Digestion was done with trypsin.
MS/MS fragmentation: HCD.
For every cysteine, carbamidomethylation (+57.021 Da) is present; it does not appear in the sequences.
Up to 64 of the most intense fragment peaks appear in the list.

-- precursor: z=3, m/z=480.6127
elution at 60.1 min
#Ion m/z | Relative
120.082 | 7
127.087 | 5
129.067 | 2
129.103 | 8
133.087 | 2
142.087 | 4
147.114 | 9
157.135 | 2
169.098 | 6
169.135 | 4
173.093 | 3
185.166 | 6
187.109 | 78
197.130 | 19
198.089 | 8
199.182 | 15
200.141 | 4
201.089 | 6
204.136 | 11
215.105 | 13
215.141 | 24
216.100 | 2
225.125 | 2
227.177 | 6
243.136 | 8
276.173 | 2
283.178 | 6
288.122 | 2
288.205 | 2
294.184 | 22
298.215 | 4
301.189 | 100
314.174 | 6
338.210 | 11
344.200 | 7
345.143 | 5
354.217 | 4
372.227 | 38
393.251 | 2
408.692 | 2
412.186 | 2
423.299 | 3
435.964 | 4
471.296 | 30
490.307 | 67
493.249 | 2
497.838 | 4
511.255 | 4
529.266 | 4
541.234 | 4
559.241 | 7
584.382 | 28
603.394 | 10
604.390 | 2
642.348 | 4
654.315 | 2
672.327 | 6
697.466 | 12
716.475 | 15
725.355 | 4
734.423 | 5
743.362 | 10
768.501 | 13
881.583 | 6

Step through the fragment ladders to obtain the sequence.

The precursor has m/z 480.6127 and charge 3+, which gives a neutral mass of 1438.816 Da.

Reading from the C-terminal end, the y series starts at water plus a proton (19.018):
y1 147.114: +128.096 = K
y2 204.136: +57.022 = G
y3 301.189: +97.053 = P
y4 372.227: +71.038 = A
y5 471.296: +99.069 = V
y6 584.382: +113.086 = L/I
y7 697.466: +113.084 = L/I
y8 768.501: +71.035 = A
y9 881.583: +113.082 = L/I
From: last y ion; to: whole peptide (MH+); difference: 558.24 = a gap that this step does not resolve

b ladder as read from the N-terminus, with a proton (1.007) as the base:
b2 215.105: +214.098 = possibly D + V (order not shown)
b(n) 559.241: +344.136 = a gap that this step does not resolve
b(n) 672.327: +113.086 = L/I
b(n) 743.362: +71.035 = A

Sequence with mass gaps: {214.098}{344.136}LALLVAPGK. Read L as L or I.

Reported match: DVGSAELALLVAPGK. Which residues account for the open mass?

- DV: calculated 214.095, observed 214.098
- GSAE: calculated 344.133, observed 344.136
Whole peptide: calculated 1438.803 Da, measured 1438.816.

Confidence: 99%
Assignments: 129.103 y1-H2O | 147.114 y1 | 169.098 internal AP | 173.093 internal AE-CO | 187.109 a2 | 198.089 internal GSA-H2O | 199.182 internal LL-CO | 201.089 internal AE | 204.136 y2 | 215.105 b2 | 215.141 internal EL-CO | 216.100 internal GSA | 225.125 internal EL-H2O | 227.177 internal LL | 243.136 internal EL | 283.178 y3-H2O | 288.122 internal SAE | 298.215 internal LAL | 301.189 y3 | 314.174 internal AEL | 345.143 internal GSAE | 354.217 y4-H2O | 372.227 y4 | 412.186 b5-H2O | 471.296 y5 | 541.234 b6-H2O | 559.241 b6 | 584.382 y6 | 654.315 b7-H2O | 672.327 b7 | 697.466 y7 | 725.355 b8-H2O | 743.362 b8 | 768.501 y8 | 881.583 y9